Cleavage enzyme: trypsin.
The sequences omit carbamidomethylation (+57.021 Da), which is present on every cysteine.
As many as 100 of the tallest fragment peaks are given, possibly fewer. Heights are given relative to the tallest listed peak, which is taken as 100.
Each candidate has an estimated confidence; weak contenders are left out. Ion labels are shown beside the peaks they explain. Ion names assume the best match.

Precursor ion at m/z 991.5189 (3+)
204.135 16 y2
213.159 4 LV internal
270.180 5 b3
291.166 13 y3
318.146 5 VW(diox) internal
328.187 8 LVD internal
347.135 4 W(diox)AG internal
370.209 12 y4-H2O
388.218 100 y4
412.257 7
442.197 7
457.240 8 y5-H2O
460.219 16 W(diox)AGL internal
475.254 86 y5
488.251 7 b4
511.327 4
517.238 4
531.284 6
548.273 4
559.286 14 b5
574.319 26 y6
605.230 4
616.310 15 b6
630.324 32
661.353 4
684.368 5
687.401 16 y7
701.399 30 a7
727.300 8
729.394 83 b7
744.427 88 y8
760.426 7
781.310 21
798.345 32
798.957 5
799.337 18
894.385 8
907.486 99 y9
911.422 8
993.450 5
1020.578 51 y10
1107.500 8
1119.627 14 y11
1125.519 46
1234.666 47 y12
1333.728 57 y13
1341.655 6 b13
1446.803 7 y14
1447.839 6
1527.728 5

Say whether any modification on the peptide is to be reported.
Yes, the following: dioxidation on W4.

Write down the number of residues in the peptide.
Number of residues: 29.

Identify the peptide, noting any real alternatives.
AVVW(diox)AGLPSQENGNALVDVLYGLVSPSGK
ID confidence: high, 90%

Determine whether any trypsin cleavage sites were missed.
Zero.

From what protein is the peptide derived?
Beta-glucosidase cel3A (SMACR_05638, A0A8S8ZIP8), residues 521 to 549.